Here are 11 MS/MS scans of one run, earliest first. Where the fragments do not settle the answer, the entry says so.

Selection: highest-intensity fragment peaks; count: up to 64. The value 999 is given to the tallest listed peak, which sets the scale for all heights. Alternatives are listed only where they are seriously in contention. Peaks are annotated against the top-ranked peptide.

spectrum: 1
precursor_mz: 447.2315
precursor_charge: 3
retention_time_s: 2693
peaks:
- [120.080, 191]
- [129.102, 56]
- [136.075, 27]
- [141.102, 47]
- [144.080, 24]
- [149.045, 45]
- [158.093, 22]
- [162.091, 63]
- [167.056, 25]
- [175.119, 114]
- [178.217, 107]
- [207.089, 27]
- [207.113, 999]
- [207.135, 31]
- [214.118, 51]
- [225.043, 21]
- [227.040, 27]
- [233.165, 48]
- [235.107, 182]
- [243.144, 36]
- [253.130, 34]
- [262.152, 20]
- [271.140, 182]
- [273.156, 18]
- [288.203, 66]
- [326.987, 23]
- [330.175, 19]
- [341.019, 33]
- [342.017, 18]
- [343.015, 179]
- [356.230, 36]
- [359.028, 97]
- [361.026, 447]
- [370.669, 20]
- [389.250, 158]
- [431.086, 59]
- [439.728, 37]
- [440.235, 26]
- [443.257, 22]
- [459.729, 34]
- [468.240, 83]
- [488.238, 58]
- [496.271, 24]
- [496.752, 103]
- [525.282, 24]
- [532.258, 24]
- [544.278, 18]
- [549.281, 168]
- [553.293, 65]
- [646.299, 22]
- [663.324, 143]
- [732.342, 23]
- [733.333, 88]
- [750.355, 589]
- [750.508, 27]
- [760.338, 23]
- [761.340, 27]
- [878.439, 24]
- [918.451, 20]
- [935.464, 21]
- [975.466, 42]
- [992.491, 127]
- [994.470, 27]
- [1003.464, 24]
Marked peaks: {"175.12": "y1 +R", "288.20": "y2 +L", "389.25": "y3 +T", "549.28": "y4 +C[+57.0215]", "663.32": "y5 +N", "750.36": "y6 +S", "992.49": "y7 +K[+114.0429]", "496.75": "y7(2+)", "553.29": "y8(2+) +I", "235.11": "b2 +SF", "158.09": "y1-NH3", "532.26": "y4-NH3", "646.30": "y5-NH3", "732.34": "y6-H2O", "733.33": "y6-NH3", "975.47": "y7-NH3", "488.24": "y7-NH3(2+)", "207.11": "a2", "330.18": "int. K[+114.0429]S", "356.23": "int. IK[+114.0429]", "120.08": "F immonium"}
Candidate: SFIK[+114.0429]SNC[+57.0215]TLR (secure, 99%)
Elemental formula: C56H94N18O18S
Error: +0.9 ppm
Matched intensity: 59%
Backbone bonds with an ion: 8 of 9
Source protein: E3 ubiquitin-protein ligase RNF213 (RNF213, Q63HN8)
Precursor neutral mass: 1338.673 Da

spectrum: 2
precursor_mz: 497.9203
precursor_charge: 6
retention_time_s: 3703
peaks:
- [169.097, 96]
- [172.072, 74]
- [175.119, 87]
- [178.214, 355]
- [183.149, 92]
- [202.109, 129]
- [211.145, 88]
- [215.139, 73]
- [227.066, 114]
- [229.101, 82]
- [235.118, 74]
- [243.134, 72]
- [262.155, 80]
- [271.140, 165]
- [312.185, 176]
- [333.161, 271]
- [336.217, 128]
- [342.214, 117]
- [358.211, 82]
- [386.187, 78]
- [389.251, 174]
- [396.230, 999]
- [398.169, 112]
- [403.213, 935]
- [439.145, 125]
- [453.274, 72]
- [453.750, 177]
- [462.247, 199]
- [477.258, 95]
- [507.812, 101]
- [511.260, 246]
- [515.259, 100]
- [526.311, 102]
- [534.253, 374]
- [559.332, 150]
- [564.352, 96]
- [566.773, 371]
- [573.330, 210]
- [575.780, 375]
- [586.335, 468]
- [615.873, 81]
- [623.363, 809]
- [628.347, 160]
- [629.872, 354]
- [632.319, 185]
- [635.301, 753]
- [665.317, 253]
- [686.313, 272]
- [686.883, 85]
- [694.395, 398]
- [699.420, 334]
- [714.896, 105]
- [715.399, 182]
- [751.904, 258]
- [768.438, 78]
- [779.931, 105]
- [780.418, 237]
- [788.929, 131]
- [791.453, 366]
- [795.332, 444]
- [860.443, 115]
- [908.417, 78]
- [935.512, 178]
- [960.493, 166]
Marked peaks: {"389.25": "y2 +KK[+114.0429]", "526.31": "y3 +H", "623.36": "y4 +P", "312.19": "y4(2+)", "694.40": "y5 +A", "791.45": "y6 +P", "396.23": "y6(2+)", "453.75": "y7(2+) +D", "511.26": "y8(2+) +D", "575.78": "y9(2+) +E", "632.32": "y10(2+) +I", "229.10": "b2 +MP", "935.51": "b7", "573.33": "b9(2+) +PL", "629.87": "b10(2+) +L", "751.90": "b12(2+) +ED", "780.42": "b13(2+) +G", "860.44": "b14(2+) +C[+57.0215]", "566.77": "y9-H2O(2+)", "169.10": "int. PA", "183.15": "int. PL-CO", "211.15": "int. PL", "215.14": "int. TL", "235.12": "int. HP", "243.13": "int. LE", "403.21": "int. PAPH", "453.27": "int. PLLE"}
Candidate: MPLK[+114.0429]TLHPLLEDGC[+57.0215]IEDDPAPHKK[+114.0429] (outside chance, 25%); else MPLK[+114.0429]TLHPLLEDGC[+57.0215]IEDDPAPHK[+114.0429]K (outside chance, 20%)
Precursor neutral mass: 2981.478 Da

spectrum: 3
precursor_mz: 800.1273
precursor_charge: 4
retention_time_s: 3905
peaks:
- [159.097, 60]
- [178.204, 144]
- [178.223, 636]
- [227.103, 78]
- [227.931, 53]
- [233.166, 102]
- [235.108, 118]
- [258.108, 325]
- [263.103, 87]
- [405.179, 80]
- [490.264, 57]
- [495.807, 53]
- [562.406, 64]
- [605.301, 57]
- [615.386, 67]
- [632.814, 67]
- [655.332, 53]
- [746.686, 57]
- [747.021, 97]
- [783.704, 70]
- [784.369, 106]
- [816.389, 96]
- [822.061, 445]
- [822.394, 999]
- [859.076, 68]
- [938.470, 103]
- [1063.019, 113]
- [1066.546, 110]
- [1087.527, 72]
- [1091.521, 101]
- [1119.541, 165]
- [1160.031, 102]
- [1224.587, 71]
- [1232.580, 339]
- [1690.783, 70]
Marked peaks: no ion series assigned
Candidate: unassigned
Precursor neutral mass: 3196.480 Da

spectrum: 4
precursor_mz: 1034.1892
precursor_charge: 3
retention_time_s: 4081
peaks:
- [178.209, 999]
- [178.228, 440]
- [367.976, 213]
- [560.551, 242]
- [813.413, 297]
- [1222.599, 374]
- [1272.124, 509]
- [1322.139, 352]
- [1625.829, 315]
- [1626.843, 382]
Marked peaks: {"1625.83": "y13", "813.41": "y13(2+)", "1222.60": "y20(2+)", "1272.12": "y21(2+) +V", "1626.84": "y13 isotope"}
Candidate: ITSGVVVC[+57.0215]QC[+57.0215]GLSIPSHSSELTEQK[+114.0429]LR as its M+1 isotope (uncertain, 60%)
Precursor neutral mass: 3099.546 Da (M+1 peak)

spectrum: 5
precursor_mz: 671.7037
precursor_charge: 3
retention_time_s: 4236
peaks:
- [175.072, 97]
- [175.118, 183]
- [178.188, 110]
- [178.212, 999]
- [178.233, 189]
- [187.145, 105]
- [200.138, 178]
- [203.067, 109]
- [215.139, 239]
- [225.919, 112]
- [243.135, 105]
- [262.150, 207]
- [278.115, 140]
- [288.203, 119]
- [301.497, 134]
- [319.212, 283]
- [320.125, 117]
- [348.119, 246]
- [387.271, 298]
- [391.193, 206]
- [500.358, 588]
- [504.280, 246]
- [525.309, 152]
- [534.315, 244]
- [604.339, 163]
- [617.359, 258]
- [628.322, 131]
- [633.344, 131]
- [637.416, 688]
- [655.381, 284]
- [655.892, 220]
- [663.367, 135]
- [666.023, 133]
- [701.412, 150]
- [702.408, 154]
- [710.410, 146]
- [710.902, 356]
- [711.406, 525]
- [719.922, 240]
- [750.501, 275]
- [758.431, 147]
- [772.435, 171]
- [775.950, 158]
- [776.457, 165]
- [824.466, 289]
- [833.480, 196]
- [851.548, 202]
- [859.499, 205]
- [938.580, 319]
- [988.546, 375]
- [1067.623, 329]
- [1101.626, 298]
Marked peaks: {"175.12": "y1 +R", "262.15": "y2 +S", "391.19": "y3 +E", "504.28": "y4 +I", "617.36": "y5 +L", "859.50": "y6 +K[+114.0429]", "988.55": "y7 +E", "1101.63": "y8 +L", "663.37": "y10-H2O(2+)"}
Candidate: TGSAVPRELLEK[+114.0429]LIESR as its M+1 isotope (probable, 90%)
Elemental formula: C86H150N26O29
Matched intensity: 17%
Backbone bonds with an ion: 8 of 16
Source protein: Thimet oligopeptidase (THOP1, P52888)
Precursor neutral mass: 2012.089 Da (M+1 peak)

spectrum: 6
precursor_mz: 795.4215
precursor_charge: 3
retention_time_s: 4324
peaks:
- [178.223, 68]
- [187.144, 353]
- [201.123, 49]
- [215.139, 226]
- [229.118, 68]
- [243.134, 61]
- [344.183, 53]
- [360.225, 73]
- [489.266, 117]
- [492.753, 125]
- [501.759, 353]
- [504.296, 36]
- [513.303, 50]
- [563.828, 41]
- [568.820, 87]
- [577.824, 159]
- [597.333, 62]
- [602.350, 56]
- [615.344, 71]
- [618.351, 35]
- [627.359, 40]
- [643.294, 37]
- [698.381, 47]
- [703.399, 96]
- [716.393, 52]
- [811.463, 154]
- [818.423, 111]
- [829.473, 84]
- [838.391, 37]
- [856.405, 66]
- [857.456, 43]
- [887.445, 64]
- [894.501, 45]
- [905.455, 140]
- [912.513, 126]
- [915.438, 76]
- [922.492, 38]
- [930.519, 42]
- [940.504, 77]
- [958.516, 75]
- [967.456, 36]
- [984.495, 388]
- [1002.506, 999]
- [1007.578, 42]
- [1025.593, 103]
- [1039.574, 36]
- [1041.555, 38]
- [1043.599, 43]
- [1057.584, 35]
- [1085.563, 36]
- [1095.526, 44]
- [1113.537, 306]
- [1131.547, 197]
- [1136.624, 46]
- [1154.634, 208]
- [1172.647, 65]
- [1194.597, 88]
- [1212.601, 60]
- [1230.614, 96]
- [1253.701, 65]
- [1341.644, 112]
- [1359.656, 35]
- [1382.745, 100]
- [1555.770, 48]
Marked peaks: no ion series assigned
Candidate: not identified
Precursor neutral mass: 2383.243 Da

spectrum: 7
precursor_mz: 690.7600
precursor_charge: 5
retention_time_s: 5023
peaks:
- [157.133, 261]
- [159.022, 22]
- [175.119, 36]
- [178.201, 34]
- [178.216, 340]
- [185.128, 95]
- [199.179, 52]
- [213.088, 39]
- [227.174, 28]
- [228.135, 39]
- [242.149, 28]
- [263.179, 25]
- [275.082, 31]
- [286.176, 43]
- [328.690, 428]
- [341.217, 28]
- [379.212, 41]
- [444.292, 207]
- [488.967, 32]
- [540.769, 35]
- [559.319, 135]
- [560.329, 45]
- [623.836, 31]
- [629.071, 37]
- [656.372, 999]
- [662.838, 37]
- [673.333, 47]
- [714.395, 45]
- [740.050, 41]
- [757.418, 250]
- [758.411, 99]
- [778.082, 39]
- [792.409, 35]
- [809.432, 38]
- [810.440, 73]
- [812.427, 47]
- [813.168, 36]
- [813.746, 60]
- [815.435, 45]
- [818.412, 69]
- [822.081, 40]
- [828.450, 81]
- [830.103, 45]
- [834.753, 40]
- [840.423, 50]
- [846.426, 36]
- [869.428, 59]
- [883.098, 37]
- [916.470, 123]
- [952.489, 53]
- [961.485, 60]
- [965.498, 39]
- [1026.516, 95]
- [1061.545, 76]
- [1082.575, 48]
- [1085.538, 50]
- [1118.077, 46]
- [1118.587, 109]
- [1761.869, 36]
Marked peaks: no ion series assigned
Candidate: unknown
Precursor neutral mass: 3448.764 Da

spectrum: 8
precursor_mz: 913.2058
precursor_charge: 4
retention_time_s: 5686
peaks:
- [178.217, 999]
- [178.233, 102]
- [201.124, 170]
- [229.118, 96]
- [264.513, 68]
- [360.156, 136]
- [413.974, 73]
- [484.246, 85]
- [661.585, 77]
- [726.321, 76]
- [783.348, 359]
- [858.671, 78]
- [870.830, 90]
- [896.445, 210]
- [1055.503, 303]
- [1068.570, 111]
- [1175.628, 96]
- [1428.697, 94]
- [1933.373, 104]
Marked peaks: {"726.32": "y6", "783.35": "y7 +G", "896.45": "y8 +L", "1055.50": "y18(2+)", "229.12": "b2 +DI", "360.16": "b3 +M", "201.12": "a2"}
Candidate: DIMLATGK[+114.0429]LSPDAIPGK[+114.0429]WTSQDSLLGMEFSGR (outside chance, 30%)
Precursor neutral mass: 3648.794 Da

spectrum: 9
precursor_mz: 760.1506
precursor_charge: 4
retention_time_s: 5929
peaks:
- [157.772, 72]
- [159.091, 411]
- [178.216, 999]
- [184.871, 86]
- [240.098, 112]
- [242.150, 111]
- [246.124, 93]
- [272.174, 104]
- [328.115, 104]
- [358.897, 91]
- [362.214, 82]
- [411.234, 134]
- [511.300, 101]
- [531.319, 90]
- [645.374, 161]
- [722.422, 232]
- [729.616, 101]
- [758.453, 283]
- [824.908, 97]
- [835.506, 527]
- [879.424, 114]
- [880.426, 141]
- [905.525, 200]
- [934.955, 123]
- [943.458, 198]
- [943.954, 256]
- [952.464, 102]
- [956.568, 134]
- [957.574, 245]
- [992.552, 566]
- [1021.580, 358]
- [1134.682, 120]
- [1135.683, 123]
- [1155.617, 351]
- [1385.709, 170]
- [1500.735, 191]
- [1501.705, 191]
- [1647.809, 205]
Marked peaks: {"645.37": "y4", "758.45": "y5 +L", "905.53": "y6 +F", "992.55": "y7 +S", "1155.62": "y8 +Y", "1385.71": "y10 +TE", "1500.74": "y11 +D", "1647.81": "y12 +F", "952.46": "y14(2+) +QQ", "411.23": "b3 +APK[+114.0429]", "722.42": "b6 +PTL", "835.51": "b7 +L", "1021.58": "b8 +W", "511.30": "b8(2+)", "1134.68": "b9 +L", "879.42": "y13-H2O(2+)", "943.46": "y14-H2O(2+)", "943.95": "y14-NH3(2+)", "242.15": "int. LQ", "159.09": "W immonium", "1135.68": "b9 isotope"}
Candidate: APK[+114.0429]PTLLWLQQFDTEYSFLK[+114.0429]EVR (favoured, 70%)
Precursor neutral mass: 3036.573 Da

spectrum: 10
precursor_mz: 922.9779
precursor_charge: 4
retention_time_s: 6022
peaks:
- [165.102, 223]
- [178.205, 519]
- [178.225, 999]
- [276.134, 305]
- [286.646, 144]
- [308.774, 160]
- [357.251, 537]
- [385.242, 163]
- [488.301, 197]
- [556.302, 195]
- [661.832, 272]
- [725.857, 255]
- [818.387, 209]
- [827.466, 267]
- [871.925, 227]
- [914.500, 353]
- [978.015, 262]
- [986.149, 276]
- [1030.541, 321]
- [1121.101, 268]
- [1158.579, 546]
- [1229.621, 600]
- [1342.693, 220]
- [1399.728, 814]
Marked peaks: {"357.25": "y3 +PLK", "827.47": "y6 +PK[+114.0429]M", "914.50": "y7 +S", "1158.58": "y9 +ED", "1229.62": "y10 +A", "1342.69": "y11 +L", "1399.73": "y12 +G", "871.93": "y15(2+) +DEV", "978.02": "y17(2+) +VL", "276.13": "b2 +FQ", "818.39": "b6", "385.24": "int. VSVV"}
Candidate: FQQGK[+114.0429]DLQQYVSVVVLDEVGLAEDSPK[+114.0429]MPLK (uncertain, 40%)
Precursor neutral mass: 3687.882 Da

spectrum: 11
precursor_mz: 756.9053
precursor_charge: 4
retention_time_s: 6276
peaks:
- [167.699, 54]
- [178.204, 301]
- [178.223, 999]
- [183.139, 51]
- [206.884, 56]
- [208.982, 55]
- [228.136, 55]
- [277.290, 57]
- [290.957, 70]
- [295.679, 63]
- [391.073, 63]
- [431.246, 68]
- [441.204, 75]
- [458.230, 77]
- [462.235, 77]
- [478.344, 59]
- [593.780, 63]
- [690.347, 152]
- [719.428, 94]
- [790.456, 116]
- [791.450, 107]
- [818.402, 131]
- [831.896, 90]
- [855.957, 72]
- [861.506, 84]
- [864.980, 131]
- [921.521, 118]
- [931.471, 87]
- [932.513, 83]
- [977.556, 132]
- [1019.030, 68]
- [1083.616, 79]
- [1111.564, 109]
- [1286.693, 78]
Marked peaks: {"462.24": "y4", "690.35": "y6 +DI", "818.40": "y7 +Q", "931.47": "y8 +L", "1286.69": "y10 +K[+114.0429]L", "977.56": "y15(2+)", "791.45": "y12-H2O(2+)", "855.96": "y13-NH3(2+)", "441.20": "b4-H2O"}
Candidate: ETLDQINQELIQAK[+114.0429]K[+114.0429]LLQDISEAR (outside chance, 25%)
Precursor neutral mass: 3023.592 Da

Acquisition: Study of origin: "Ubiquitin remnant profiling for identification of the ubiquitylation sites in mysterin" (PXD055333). This one is from Homo sapiens. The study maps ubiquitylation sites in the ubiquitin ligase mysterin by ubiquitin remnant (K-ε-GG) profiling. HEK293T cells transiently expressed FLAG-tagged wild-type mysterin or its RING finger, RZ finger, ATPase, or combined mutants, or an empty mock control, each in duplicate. For digestion, trypsin was used. Instrument = Orbitrap Fusion Lumos; fragmentation = HCD.